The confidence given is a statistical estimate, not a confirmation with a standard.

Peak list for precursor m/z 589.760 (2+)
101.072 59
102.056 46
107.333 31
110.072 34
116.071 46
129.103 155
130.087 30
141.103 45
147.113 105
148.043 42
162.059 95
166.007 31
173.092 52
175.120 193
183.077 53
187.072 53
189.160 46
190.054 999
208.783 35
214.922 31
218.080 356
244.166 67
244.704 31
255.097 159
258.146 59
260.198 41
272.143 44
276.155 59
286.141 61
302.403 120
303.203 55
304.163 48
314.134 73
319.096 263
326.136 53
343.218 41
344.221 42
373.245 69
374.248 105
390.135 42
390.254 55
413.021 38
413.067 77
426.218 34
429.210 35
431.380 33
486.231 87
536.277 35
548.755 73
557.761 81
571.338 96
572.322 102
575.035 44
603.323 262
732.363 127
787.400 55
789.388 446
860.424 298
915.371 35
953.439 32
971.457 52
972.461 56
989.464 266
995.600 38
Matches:
  (ac)-M(ox)EAGEGK(gg)ER	0.99
Molecular formula: C45H75N15O20S; Monoisotopic mass: 1177.5034 Da; Explained intensity: 57%; Cleavages seen: 7 of 8; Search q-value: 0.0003; Protein: Protocadherin beta-2 (PCDHB2, Q9Y5E7); Position in protein: 1-9; Observed mass: 1177.505 Da
Interpreted peaks: {"102.056": "E immonium", "162.059": "a1", "175.120": "y1", "187.072": "int(GE)", "190.054": "b1", "255.097": "b2-64", "304.163": "y2", "319.096": "b2", "326.136": "b3-64", "390.135": "b3", "429.210": "int(EGK(gg))", "486.231": "y8-18^2", "557.761": "p-64^2", "603.323": "y4", "732.363": "y5", "789.388": "y6", "860.424": "y7", "971.457": "y8-18", "972.461": "y8-18 M+1", "989.464": "y8"}

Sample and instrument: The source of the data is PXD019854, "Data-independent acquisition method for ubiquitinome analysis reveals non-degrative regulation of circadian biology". The sample material stems from Homo sapiens. Conditions of this sample: strain: U2OS; material: cells; treatment: MG132 (proteasome inhibitor); dose: 10 µM; time: 4 h; medium: DMEM with 10% fetal bovine serum; extract: diGly (K-ε-GG) antibody enrichment; fraction: pool P2. The enzyme used for digestion was trypsin. The mass spectrometer used was Q Exactive, with HCD as the fragmentation method.